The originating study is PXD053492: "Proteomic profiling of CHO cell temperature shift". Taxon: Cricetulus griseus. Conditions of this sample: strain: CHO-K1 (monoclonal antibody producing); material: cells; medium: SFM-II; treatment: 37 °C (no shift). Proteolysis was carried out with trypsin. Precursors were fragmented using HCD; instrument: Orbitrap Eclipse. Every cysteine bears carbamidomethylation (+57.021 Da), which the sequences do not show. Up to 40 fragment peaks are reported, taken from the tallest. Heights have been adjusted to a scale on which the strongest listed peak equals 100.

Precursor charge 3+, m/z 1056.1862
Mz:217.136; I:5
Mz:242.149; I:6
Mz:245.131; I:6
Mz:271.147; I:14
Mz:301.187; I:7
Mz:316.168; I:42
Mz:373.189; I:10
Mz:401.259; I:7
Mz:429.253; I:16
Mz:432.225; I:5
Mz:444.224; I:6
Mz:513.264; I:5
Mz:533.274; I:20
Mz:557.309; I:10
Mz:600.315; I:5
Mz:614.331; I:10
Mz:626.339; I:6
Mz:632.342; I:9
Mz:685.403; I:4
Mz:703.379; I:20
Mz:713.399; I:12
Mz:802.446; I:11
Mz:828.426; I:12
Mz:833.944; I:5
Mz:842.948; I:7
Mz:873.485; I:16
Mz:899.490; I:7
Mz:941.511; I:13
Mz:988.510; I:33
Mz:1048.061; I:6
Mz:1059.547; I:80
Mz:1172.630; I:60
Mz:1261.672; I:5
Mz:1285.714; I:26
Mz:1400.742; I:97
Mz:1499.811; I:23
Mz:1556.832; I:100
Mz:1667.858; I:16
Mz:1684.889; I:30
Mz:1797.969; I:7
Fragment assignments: -
Candidate: ATIEEIAHQIIEQQMGEIVTEQQTEQK(+42.01)
P(correct): 30%
Alternative assignments: (+42.01)-ATIEEIAHQIIEQQMGEIVTEQQTEQK, 20%; other, 50%
Localization is not certain.